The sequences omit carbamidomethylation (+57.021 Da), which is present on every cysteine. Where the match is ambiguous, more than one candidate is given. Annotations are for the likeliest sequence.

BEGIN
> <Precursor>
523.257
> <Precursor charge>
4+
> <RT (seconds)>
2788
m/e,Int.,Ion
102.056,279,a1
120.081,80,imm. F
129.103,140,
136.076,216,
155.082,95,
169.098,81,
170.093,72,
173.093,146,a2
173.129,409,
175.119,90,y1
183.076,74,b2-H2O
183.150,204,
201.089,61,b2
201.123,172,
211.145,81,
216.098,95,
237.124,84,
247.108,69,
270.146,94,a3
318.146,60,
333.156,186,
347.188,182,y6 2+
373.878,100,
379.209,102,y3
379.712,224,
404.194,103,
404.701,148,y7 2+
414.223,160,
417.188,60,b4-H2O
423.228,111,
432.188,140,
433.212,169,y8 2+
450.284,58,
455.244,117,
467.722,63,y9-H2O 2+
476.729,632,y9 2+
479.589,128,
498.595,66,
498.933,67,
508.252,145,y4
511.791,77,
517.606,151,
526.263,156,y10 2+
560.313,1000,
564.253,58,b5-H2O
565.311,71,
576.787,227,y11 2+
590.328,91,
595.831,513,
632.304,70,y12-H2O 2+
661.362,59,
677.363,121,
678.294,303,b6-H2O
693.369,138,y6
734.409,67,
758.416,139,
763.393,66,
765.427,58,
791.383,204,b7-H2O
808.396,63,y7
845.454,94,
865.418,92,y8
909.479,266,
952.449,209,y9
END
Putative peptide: EAPHFNLETVSGDGKEFGR
Probability: 0.99
Modifications: none
Share of listed intensity explained: 39%
From protein: Peroxiredoxin (KB449_19470, A0ABT6TJY9)
Residues: 9-27
Observed mass: 2088.999 Da
Apparently also in the isolation window: LSSPATLNSR/2 at m/z 523.29, with b2 201.123, y5 590.328, y6 661.362, y7 758.416, y8 845.454

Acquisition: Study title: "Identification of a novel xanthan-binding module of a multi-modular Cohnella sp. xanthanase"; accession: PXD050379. The sample analysed here came from Cohnella sp. Sample conditions: strain: 56 VKM B-36720; genome: JAZDQE000000000; material: culture supernatant (secretome); extract: in-gel tryptic digest. Protein digestion was performed with trypsin. Instrument: Q Exactive HF (fragmentation by HCD).